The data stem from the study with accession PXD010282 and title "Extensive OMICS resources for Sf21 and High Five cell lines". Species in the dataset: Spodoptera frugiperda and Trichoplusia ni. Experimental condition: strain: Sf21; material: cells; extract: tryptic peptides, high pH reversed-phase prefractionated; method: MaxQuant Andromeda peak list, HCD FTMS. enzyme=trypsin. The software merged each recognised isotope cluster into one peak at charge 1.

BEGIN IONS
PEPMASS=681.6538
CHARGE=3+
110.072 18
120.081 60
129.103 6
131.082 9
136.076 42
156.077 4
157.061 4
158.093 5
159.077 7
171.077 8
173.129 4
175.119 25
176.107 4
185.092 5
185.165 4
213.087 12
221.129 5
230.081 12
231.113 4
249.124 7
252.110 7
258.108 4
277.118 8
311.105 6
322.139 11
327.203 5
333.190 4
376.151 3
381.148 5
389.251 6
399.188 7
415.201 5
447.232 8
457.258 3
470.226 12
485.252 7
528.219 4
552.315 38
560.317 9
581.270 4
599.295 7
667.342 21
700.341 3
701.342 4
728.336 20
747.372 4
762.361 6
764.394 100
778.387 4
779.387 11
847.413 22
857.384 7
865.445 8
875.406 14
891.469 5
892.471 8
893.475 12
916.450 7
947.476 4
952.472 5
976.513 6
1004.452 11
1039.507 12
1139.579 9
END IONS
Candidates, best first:
- FTVHNEFESSTPDYTLR, very strong, 99%
Modifications: none
Molecular formula: C91H131N23O31
Calculated mass: 2041.9381 Da
Precursor mass error: +0.7 ppm
Explained intensity: 68%
Bonds covered: 13 of 16
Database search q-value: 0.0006
Neutral mass: 2041.940 Da
Order taken from the database: F1-T2, V3-H4, T15-L16
Fragment annotation:
175.119,y1
389.251,y3
552.315,y4
667.342,y5
764.394,y6
865.445,y7
952.472,y8
1039.507,y9
249.124,b2
485.252,b4
599.295,b5
728.336,b6
875.406,b7
1004.452,b8
158.093,y1-NH3
747.372,y6-NH3
231.113,b2-H2O
221.129,a2
457.258,a4
700.341,a6
847.413,a7
185.092,int PD-CO
213.087,int PD
252.110,int HN
277.118,int EF
376.151,int PDY
528.219,int HNEF
110.072,imm. H
120.081,imm. F
136.076,imm. Y